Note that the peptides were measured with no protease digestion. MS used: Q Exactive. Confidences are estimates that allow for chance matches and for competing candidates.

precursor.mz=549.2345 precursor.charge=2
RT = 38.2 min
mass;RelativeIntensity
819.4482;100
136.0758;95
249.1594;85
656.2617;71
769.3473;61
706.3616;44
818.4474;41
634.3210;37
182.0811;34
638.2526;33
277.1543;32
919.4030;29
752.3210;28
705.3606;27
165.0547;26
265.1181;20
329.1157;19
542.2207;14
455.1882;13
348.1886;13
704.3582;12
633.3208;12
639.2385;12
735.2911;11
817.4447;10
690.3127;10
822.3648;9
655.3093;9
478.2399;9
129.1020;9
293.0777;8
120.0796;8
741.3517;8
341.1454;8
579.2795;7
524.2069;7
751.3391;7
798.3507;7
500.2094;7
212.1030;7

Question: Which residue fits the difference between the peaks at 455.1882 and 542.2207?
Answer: Gap: 87.0325 | Match: serine (S) | Residue mass: 87.0320

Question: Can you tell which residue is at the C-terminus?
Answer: It is tyrosine (Y).

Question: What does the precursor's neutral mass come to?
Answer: The m/z less the proton mass (1.00728), all multiplied by 2, is 1096.454 Da.

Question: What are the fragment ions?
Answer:
  182.0811 y1
  329.1157 y2
  212.1030 b2
  455.1882 b4
  542.2207 b5
  656.2617 b6
  769.3473 b7
  265.1181 y2-CH4SO
  579.2795 y5-CH4SO
  822.3648 y7-CH4SO
  524.2069 b5-H2O
  638.2526 b6-H2O
  639.2385 b6-NH3
  751.3391 b7-H2O
  752.3210 b7-NH3
  741.3517 a7
  341.1454 PDQ internal
  655.3093 PDQSNL internal
  136.0758 immonium Y

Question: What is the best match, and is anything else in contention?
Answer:
#1 NPDQSNLM(+15.99)Y, probability 98%

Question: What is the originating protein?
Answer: Protein furry homolog-like (FRYL, O94915), residues 1163 to 1171.

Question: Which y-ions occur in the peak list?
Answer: y1 and y2.

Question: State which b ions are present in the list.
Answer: b2, b4, b5, b6 and b7.

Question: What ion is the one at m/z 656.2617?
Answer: The identity of the m/z 656.2617 peak is b6: the first 6 residues (NPDQSN), charge 1+.